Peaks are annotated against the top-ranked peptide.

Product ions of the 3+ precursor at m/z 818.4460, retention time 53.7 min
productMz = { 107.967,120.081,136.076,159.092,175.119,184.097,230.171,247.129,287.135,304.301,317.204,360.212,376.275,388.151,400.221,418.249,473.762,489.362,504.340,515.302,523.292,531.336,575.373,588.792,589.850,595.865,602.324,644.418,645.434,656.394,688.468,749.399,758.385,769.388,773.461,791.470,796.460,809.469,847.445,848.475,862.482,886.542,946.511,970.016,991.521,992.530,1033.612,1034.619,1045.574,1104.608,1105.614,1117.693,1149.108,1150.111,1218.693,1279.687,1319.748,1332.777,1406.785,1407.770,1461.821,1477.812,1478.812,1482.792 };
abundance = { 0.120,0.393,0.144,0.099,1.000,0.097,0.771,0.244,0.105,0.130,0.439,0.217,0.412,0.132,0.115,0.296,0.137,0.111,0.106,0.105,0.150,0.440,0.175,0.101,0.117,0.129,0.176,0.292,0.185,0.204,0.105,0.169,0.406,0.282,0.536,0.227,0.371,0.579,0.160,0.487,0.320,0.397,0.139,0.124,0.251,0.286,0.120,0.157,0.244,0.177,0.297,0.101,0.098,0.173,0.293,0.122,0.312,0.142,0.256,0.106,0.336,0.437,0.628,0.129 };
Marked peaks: -
Peptide candidates: no peptide assigned

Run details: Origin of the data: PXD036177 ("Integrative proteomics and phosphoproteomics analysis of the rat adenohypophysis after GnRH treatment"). organism=Rattus norvegicus. Sample details: material: adenohypophysis; multiplexed conditions: negative control and GnRH (gonadorelin) treated. Enzymatic digestion was performed using trypsin. How were the spectra acquired? On Q Exactive HF, using HCD.